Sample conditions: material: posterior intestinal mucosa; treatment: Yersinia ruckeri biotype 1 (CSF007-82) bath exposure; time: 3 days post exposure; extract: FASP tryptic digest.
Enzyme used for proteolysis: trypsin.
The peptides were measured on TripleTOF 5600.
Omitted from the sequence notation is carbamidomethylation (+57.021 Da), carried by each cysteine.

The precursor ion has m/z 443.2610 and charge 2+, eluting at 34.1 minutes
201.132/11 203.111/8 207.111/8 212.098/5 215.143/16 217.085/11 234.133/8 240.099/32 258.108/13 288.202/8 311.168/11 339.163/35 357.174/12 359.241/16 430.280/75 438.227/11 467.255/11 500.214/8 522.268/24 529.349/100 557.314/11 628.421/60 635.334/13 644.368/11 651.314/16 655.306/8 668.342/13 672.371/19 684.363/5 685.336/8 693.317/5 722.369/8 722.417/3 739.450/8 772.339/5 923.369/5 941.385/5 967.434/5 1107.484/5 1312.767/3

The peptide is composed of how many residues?
A total of 8 residues.

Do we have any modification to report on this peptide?
No, there is none to report.

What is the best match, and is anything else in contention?
EQVVAALR, high

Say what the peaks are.
y2 288.202, y3 359.241, y4 430.280, y5 529.349, y6 628.421, b2 258.108, b3 357.174, y7-NH3 739.450, b2-H2O 240.099, b3-H2O 339.163, b4-H2O 438.227

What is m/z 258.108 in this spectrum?
You are looking at b2 at m/z 258.108, which corresponds to the first 2 residues (EQ), charge 1+.